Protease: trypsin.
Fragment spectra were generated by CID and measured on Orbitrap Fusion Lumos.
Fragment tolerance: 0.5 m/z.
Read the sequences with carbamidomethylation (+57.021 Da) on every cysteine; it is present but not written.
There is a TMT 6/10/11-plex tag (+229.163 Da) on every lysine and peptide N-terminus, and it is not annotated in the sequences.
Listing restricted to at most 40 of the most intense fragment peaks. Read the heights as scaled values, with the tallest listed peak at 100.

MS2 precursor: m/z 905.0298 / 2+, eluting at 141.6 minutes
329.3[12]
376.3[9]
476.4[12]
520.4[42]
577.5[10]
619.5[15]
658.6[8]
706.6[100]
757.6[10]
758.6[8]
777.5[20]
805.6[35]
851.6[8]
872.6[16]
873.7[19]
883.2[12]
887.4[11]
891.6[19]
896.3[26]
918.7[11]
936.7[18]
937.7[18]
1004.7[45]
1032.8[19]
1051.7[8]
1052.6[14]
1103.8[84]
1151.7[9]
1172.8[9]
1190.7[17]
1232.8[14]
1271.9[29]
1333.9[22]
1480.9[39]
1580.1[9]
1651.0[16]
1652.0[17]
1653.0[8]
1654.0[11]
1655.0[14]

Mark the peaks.
706.6 (y(5)); 1103.8 (y(9)); 1004.7 (b(7)); 520.4 (y(3)); 1480.9 (y(12)); 805.6 (y(6)); 1271.9 (b(10)-18); 896.3 (precursor-18(2+)); 1333.9 (y(11)); 777.5 (b(5)); 1032.8 (y(8)); 891.6 (b(6)); 1190.7 (b(9)); 619.5 (y(4)); 1232.8 (y(10)); 476.4 (b(2)); 329.3 (b(1)); 918.7 (y(7)); 577.5 (b(3)); 1172.8 (b(9)-18); 376.3 (y(1)); 658.6 (y(11)-18(2+))

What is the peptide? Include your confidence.
- VFTEANLVSVGSK: 99%

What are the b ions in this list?
b1, b2, b3, b5, b6, b7 and b9.

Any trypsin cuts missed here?
Zero missed sites.

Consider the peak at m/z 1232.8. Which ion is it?
m/z 1232.8, ion y(10), the last 10 residues (EANLVSVGSK), charge 1+.

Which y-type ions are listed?
y1, y3, y4, y5, y6, y7, y8, y9, y10, y11 and y12.